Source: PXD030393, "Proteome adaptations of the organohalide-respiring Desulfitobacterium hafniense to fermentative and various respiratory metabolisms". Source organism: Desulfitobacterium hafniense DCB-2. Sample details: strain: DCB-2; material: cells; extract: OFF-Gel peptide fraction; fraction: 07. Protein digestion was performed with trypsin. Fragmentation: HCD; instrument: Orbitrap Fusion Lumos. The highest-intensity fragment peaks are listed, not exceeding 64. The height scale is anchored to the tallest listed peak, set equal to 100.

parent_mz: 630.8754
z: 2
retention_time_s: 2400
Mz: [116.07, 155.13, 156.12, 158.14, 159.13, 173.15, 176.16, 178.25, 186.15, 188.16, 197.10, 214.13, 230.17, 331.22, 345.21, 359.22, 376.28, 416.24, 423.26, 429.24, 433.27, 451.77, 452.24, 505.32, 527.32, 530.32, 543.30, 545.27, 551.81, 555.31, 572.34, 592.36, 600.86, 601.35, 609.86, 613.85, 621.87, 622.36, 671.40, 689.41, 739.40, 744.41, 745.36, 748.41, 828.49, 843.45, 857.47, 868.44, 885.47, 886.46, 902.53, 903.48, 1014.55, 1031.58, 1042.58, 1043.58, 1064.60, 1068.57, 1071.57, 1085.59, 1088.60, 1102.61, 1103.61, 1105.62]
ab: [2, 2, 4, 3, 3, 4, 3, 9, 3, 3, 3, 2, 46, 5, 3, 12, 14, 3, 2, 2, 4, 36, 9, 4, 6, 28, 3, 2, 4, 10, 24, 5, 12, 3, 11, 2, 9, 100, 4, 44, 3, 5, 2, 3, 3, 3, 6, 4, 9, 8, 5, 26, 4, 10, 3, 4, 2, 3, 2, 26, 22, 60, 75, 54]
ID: (tmt)-EGRPSEK(tmt) (prob. 99%)
Mods: a TMT 6/10/11-plex tag on the N-terminus and a TMT 6/10/11-plex tag on K7
Elemental formula: C48[13C]8H95N13[15N]2O17
Mass error: +9.8 ppm
Matched intensity: 44%
Backbone bonds with an ion: 6 of 6
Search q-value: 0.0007
Protein match: Polyribonucleotide nucleotidyltransferase (pnp, B8FR00)
Protein positions: 82-88
Order taken from the database: none
Annotation: 622.36 parent-NH3 2+, 230.17 whole tag, 689.41 y4, 451.77 y6 2+, 572.34 b3, 376.28 y1, 359.22 b1, 555.31 b3-NH3, 885.47 b6, 621.87 parent-H2O 2+, 857.47 a6, 331.22 a1, 902.53 y6, 592.36 y3, 868.44 b6-NH3, 671.40 y4-H2O, 505.32 y2, 345.21 y4 2+, 416.24 b2, 739.40 b5-NH3, 828.49 y5-NH3, 423.26 y5 2+